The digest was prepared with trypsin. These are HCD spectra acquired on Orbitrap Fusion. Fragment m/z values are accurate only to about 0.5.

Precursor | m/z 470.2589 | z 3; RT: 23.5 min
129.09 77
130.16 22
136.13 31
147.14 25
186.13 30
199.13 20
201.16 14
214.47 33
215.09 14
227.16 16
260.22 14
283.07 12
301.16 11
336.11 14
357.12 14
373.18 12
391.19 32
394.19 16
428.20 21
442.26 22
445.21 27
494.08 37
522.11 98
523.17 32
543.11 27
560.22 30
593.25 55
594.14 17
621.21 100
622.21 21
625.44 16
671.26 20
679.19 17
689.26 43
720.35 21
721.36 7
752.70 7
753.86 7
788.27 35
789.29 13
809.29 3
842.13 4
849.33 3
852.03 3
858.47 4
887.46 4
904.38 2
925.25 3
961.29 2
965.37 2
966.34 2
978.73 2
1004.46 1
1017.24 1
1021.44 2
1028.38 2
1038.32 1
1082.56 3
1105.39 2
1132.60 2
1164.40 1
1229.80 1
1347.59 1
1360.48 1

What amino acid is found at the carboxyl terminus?
K, lysine.

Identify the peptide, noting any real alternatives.
RFSMVVEDGKIK - 99%

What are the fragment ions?
621.21 → b5
522.11 → b4
129.09 → a1 or y1-18
593.25 → a5
689.26 → y6
788.27 → y7
391.19 → b3
523.17 → b4 isotope
560.22 → y5
445.21 → y4
543.11 → y5-17
147.14 → y1
720.35 → b6
428.20 → y4-17
622.21 → b5 isotope
671.26 → y6-18
260.22 → y2
336.11 → y6-18(2+)
789.29 → y7 isotope
373.18 → b3-18
721.36 → b6 isotope
887.46 → y8
849.33 → b7
1021.44 → b9

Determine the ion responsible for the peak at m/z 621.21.
Identity of m/z 621.21: b5 - the first 5 residues (RFSMV), charge 1+.

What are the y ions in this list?
y1, y2, y4, y5, y6, y7 and y8.